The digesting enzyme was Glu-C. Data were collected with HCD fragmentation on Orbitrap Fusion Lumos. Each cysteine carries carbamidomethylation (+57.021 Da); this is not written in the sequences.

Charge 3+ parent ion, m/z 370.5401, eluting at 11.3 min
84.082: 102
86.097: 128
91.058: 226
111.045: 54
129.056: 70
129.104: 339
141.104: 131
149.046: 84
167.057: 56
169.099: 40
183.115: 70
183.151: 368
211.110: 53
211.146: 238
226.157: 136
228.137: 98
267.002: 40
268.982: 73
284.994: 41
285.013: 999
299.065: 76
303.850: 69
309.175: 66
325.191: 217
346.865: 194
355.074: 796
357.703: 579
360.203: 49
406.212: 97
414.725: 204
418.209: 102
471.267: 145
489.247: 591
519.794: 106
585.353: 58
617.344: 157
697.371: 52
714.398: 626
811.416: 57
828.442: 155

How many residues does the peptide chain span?
10 residues long.

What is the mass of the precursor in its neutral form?
M = (m/z − 1.00728) × 3 = 1108.598 Da.

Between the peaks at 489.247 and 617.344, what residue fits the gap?
Observed difference: 128.097. Matching residue: lysine (K). Residue mass: 128.095.

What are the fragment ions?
[(418.209, "y3"), (489.247, "y4"), (617.344, "y5"), (309.175, "y5(2+)"), (714.398, "y6"), (357.703, "y6(2+)"), (828.442, "y7"), (414.725, "y7(2+)"), (471.267, "y8(2+)"), (519.794, "y9(2+)"), (346.865, "y9(3+)"), (169.099, "b2"), (697.371, "y6-NH3"), (811.416, "y7-NH3"), (406.212, "y7-NH3(2+)"), (141.104, "a2"), (183.151, "PL-CO internal"), (211.146, "PL internal"), (226.157, "PK internal"), (228.137, "LN internal"), (325.191, "PLN internal"), (84.082, "K-NH3 immonium"), (86.097, "L/I immonium")]

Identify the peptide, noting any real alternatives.
APLNPKANRE
P(correct): 0.99
Next best: none